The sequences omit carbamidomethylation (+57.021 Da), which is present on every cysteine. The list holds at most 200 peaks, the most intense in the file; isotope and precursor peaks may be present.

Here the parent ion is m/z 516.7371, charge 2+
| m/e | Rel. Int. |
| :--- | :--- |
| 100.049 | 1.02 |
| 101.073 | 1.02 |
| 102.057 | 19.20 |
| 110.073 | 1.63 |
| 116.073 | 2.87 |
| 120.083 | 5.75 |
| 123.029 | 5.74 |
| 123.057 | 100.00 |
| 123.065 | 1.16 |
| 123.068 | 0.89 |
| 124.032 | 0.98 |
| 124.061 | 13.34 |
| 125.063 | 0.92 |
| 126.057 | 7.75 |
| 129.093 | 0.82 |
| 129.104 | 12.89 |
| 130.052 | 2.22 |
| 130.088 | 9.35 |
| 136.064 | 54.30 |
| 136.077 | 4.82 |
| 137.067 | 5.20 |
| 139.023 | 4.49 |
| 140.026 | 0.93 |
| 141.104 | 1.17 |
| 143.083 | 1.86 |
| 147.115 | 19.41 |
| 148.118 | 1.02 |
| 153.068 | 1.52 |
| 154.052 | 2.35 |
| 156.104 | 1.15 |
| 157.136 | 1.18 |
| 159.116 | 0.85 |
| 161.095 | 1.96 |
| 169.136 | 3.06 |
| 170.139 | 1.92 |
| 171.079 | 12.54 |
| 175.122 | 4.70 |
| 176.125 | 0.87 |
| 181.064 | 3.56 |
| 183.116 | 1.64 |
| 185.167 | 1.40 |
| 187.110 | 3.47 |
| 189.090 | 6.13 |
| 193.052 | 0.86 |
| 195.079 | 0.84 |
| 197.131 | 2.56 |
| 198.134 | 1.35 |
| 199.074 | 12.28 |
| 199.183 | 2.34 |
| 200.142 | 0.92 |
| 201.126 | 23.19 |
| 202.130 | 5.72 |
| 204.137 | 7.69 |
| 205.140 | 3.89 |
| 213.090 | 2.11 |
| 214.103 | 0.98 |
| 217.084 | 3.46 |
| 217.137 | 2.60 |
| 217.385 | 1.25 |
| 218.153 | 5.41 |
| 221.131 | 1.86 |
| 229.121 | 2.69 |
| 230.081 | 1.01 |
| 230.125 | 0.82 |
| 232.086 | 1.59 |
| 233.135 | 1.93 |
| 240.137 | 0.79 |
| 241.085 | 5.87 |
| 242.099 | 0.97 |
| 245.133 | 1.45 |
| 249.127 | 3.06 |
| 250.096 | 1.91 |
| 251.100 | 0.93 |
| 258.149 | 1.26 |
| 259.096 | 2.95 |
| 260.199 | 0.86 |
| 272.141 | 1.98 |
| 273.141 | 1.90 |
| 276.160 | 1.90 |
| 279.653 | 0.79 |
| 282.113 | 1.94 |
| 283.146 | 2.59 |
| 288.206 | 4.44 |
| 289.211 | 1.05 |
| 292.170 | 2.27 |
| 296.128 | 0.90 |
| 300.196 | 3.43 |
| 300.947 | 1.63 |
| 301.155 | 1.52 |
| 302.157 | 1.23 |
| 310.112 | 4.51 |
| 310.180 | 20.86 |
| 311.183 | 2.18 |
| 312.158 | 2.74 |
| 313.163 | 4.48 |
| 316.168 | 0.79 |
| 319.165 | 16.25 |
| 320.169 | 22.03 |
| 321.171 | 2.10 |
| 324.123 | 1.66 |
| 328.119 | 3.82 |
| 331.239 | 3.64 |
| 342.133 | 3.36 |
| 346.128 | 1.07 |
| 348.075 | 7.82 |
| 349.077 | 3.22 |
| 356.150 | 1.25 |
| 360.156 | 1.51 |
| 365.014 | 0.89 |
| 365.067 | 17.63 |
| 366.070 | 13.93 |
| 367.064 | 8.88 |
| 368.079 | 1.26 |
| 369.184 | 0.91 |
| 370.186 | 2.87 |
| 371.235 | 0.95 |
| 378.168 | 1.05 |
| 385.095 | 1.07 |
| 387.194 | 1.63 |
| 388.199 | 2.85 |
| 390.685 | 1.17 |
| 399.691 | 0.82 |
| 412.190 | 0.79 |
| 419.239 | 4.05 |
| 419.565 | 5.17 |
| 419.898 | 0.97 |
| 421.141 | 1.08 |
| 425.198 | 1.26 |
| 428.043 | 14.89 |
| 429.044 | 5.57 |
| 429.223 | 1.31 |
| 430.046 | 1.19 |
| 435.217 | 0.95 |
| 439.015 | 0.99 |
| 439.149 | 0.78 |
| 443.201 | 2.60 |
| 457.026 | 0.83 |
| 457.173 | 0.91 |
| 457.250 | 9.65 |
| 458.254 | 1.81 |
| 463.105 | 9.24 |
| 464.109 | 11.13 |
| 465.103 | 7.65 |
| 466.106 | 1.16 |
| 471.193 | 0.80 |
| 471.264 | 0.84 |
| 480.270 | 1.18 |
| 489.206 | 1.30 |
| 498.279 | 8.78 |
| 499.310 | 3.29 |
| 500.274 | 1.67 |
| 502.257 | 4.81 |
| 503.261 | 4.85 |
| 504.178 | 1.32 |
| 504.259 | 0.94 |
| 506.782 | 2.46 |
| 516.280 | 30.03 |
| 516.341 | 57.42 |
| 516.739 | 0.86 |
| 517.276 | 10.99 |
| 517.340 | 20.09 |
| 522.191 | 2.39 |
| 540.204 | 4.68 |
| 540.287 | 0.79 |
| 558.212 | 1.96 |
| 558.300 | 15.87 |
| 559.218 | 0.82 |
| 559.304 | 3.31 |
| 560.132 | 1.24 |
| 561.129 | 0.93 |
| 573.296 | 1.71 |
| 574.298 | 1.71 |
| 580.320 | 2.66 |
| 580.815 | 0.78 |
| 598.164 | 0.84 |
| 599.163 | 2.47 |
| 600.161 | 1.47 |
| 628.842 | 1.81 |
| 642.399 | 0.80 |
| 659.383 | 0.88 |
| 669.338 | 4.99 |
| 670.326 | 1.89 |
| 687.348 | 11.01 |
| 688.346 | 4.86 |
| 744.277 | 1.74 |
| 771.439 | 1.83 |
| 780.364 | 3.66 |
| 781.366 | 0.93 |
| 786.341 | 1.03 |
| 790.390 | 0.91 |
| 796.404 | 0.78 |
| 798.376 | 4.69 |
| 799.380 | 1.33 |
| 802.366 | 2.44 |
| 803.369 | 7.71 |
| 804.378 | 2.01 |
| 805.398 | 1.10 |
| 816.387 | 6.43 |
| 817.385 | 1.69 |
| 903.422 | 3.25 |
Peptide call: ESEETFYK
Probability: 99%
Could also be: none
Elemental formula: C46H65N9O18
Calculated monoisotopic mass: 1031.4448 Da
Mass error: +14.4 ppm
Intensity explained: 21%
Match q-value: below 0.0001
Labelled peaks:
y2 310.180
y1 147.115
a1 102.057
y4 558.300
y1-H2O 129.104
b2-H2O 199.074
y5 687.348
y3 457.250
y1-NH3 130.088
y6 816.387
a2 189.090
immonium F 120.083
y5-H2O 669.338
y5 13C 688.346
immonium Y 136.077
y6-H2O 798.376
b3-H2O 328.119
b2 217.084
y4 13C 559.304
y7 903.422
y2-H2O 292.170
y2 13C 311.183
b5-H2O 558.212
y3 13C 458.254
y6 13C 817.385
y6-H2O 13C 799.380
b3 346.128
internal-ETF 378.168
y1 13C 148.118
precursor^2 516.739
y6-H2O^2 399.691
b5-H2O 13C 559.218
y4-H2O 540.287
y4^2 279.653
internal-TFY 412.190

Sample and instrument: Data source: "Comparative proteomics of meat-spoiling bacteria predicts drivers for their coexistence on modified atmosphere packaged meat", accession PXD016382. Conditions of this sample: material: bacterial cells; medium: meat simulation medium; time: exponential growth phase. Enzyme: trypsin. Acquired on Q Exactive HF-X with HCD.